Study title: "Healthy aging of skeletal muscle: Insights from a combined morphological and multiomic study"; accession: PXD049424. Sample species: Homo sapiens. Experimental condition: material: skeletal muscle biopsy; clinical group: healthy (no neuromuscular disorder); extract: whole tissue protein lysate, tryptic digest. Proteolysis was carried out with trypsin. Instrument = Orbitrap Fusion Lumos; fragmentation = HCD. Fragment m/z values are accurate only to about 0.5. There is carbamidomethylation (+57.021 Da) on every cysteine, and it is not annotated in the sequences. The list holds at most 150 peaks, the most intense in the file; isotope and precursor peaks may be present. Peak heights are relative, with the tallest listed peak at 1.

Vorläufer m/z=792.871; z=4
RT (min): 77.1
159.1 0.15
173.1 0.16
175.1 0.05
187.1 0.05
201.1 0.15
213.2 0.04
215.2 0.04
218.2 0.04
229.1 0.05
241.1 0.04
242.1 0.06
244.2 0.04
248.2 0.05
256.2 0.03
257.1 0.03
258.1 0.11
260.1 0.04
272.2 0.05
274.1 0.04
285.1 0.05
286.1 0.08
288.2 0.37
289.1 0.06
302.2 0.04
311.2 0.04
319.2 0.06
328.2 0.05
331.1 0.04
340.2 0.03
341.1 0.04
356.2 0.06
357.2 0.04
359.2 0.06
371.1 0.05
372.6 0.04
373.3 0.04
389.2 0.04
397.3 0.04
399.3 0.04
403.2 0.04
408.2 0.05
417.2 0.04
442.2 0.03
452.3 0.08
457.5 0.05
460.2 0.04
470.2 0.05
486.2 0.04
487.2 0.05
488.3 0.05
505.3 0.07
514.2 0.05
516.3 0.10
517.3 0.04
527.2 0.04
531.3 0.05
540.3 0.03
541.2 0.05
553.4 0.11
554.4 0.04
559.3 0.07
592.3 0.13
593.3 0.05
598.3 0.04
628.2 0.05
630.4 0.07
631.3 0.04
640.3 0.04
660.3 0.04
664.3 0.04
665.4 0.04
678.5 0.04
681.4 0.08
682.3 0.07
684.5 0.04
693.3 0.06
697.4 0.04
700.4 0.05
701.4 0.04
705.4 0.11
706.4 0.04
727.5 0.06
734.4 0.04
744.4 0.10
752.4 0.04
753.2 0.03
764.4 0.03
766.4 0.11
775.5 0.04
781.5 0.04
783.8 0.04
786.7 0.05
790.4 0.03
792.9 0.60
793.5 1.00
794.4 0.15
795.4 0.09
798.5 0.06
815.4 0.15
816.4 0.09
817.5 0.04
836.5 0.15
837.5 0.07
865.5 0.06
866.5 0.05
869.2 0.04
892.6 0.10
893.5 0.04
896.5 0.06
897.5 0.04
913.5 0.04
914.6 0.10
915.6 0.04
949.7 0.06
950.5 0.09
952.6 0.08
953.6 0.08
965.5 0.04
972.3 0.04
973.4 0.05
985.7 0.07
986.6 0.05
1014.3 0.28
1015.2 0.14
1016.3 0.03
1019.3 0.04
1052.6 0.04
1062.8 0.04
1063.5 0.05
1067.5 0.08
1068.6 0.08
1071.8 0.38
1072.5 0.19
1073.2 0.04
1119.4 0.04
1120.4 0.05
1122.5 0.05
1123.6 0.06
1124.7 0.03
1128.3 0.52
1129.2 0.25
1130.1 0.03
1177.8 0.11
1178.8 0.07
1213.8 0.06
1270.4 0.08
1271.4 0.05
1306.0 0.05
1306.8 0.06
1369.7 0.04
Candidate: AEGSDVANAVLDGADCIMLSGETAKGDYPLE [strong]
Molecular formula: C132H210N34O52S2; Theoretical neutral mass: 3167.4275 Da; Intensity explained: 24%; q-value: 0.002; Peptide ends: one end was not made by the enzyme; Residues the ladder does not order: A1-E2, S4-D5, A14-G21, E22-K25, G26-E31
Peak annotations:
a2 173.1
b2 201.1
b3 258.1
y3-H2O 340.2
b5-H2O 442.2
b5 460.2
a6 531.3
b6 559.3
b7 630.4
b7 M+1 631.3
b15-H2O++ 684.5
y6 693.3
b8 744.4
b16-H2O++ 764.4
b9 815.4
b9 M+1 816.4
y16++ or y8 892.6
b10 914.6
b10 M+1 915.6
y18++ 985.7
y19++ 1014.3
y20++ 1071.8
y10 1122.5
y21++ 1128.3
y22++ 1177.8